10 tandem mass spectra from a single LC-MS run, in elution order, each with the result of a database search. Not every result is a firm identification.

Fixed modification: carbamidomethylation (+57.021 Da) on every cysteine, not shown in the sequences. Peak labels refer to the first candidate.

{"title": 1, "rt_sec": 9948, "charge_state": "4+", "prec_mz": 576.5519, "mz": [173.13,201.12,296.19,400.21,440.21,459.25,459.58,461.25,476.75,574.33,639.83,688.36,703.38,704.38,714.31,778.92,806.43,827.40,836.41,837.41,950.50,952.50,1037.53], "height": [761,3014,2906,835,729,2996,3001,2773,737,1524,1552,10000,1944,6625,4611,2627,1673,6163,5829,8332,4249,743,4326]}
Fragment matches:
- 688.36: y14 2+
- 827.40: b7
- 714.31: b6
- 1037.53: y20 2+
- 459.58: y14 3+ M+1
- 459.25: y14 3+
- 639.83: y13 2+
- 440.21: int(PGLGD)
Match: LNEHGYIVPGLGDAGDKIFGTK isolated at M+2, 60%

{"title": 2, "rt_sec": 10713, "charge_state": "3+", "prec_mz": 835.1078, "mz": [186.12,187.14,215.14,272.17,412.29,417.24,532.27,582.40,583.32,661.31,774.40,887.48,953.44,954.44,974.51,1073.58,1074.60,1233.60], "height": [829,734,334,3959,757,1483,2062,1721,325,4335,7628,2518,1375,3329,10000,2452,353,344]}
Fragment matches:
- 974.51: y9
- 774.40: y7
- 661.31: y6
- 887.48: y8
- 1073.58: y10
- 532.27: y5
- 582.40: b6
- 417.24: y4
- 186.12: b2
- 412.29: b4
- 1233.60: y11
Match: GKIIGIDLGTTNSCVSILEN[Deamidated]GNVK, 90%
Cleavages seen: 11 of 23

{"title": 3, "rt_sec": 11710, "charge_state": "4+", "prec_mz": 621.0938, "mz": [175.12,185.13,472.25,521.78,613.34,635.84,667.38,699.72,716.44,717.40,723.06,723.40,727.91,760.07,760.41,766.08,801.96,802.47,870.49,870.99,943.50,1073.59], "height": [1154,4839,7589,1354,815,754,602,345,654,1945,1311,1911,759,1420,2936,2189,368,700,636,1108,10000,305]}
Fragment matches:
- 185.13: b2
- 766.08: y20 3+
- 723.40: y19 3+ M+1
- 723.06: y19 3+
- 175.12: y1
- 870.99: y15 2+ M+1
- 802.47: y14 2+ M+1
- 716.44: y6
- 870.49: y15 2+
- 667.38: y11 2+
- 801.96: y14 2+
- 1073.59: y9
Match: ALEAVEQHGIVFIDEIDKVAKR isolated at M+1, 90%
Cleavages seen: 8 of 21

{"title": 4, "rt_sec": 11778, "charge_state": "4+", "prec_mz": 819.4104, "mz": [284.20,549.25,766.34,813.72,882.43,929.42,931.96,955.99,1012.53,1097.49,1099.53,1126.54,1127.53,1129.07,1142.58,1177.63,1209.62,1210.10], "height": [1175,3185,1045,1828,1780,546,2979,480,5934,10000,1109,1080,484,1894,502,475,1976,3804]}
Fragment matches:
- 1097.49: y9
- 549.25: y9 2+
- 931.96: b17 2+
- 882.43: b16 2+
- 284.20: int(AVI)
- 766.34: y6
- 929.42: y7
Match: MKKTAEDYLGEPVTEAVITVPAYFNDSQR isolated at M+2, 60%

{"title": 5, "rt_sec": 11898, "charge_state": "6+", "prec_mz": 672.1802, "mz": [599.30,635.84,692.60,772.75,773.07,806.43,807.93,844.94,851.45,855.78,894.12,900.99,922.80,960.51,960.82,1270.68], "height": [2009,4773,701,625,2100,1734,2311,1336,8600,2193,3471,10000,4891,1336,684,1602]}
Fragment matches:
- 922.80: y26 3+
- 635.84: y12 2+
- 599.30: b6
- 806.43: y23 3+
- 1270.68: y12
- 844.94: y16 2+
- 960.51: y27 3+
- 772.75: y22 3+
Match: ADVEALLGYSGALSDFTFSAGKHPALHPGQTAVIERDGK isolated at M+2, 60%

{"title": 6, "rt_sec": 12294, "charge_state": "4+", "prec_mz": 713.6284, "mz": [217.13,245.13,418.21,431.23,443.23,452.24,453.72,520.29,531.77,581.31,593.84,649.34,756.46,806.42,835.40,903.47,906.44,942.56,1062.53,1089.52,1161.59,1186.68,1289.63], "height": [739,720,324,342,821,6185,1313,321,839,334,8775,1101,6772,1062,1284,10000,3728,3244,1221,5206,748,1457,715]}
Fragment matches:
- 906.44: b9
- 453.72: b9 2+
- 835.40: b8
- 1062.53: b11
- 649.34: b6
- 531.77: b11 2+
- 1161.59: b12
- 581.31: b12 2+
- 418.21: b8 2+
Match: GHQVNIGEAVGVIAAQSIGEPGTQLTM[Oxidation]R isolated at M+2, 25%

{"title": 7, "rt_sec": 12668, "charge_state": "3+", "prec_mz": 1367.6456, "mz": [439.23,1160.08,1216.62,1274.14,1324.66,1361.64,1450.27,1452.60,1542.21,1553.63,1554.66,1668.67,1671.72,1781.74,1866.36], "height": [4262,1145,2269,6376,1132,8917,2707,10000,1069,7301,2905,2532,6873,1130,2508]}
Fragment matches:
- 1452.60: y12
- 1361.64: precursor-NH3 3+
- 1553.63: y13
- 1274.14: b22 2+
- 439.23: y3
- 1668.67: y14
- 1216.62: b21 2+
- 1160.08: b20 2+
- 1324.66: b23 2+
- 1781.74: y15
Match: GISITTSVMQFPYREHMINLLDTPGHEDFSEDTYR isolated at M+1, 60%

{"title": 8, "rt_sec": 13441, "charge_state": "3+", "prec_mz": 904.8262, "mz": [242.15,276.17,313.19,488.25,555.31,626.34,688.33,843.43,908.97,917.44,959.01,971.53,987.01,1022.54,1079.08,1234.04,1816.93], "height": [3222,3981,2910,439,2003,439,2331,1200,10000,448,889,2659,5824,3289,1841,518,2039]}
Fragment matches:
- 908.97: y15 2+
- 987.01: y17 2+
- 276.17: y2
- 1022.54: y18 2+
- 242.15: b3
- 313.19: b4
- 971.53: y8
- 1816.93: y15
- 555.31: b6
- 1079.08: y19 2+
- 843.43: y7
- 488.25: y4
Match: GALALELAGVPYEETLIKLNQPDTR isolated at M+1, 90%
Cleavages seen: 10 of 24

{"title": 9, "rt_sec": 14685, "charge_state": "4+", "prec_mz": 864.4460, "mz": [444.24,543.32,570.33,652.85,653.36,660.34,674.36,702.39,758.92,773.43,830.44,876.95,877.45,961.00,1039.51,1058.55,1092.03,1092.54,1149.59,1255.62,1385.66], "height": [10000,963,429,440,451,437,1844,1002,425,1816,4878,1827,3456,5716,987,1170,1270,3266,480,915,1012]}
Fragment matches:
- 444.24: y4
- 830.44: y8
- 674.36: y6
- 773.43: y7
- 1092.03: b21 2+
- 1058.55: y10
- 702.39: b14 2+
- 543.32: y5
- 1255.62: b24 2+
- 653.36: b13 2+ M+1
- 652.85: b13 2+
- 758.92: b15 2+
Match: GDVHDIGKNIVGVVLGCNGYDIVDLGVMVPAEK isolated at M+2, 85%
Cleavages seen: 11 of 32

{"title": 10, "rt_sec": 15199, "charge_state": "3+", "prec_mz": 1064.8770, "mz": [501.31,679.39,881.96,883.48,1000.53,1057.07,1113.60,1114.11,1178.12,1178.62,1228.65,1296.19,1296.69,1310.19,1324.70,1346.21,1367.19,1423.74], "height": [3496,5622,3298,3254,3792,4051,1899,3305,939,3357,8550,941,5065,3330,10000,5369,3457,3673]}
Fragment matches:
- 1228.65: y22 2+
- 1057.07: y19 2+
- 1000.53: y18 2+
- 501.31: y4
- 1367.19: y24 2+
- 1178.62: y21 2+ M+1
- 1310.19: y23 2+
- 1114.11: y20 2+ M+1
- 1113.60: y20 2+
- 1178.12: y21 2+
Match: SLEQNYTEILSQIGEDVSREGLLDTPKR isolated at M+2, 65%; or SLEQNYTEILSQLGEDVSREGLLDTPKR isolated at M+2, 10%; or SLEQ[Deamidated]NYTEILSQIGEDVSREGLLDTPKR isolated at M+1, 5%

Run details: The sample analysed here came from Pseudomonas putida KT2440. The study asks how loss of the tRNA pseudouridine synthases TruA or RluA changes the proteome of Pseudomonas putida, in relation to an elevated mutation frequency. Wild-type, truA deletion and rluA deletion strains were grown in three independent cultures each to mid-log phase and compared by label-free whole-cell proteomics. The sample: strain: PaW85 (KT2440 isogenic); material: whole cells; genotype: rluA deletion; medium: M9 glucose + casamino acids; time: mid-log phase. Protein cleavage by trypsin. Data acquired on LTQ Orbitrap XL.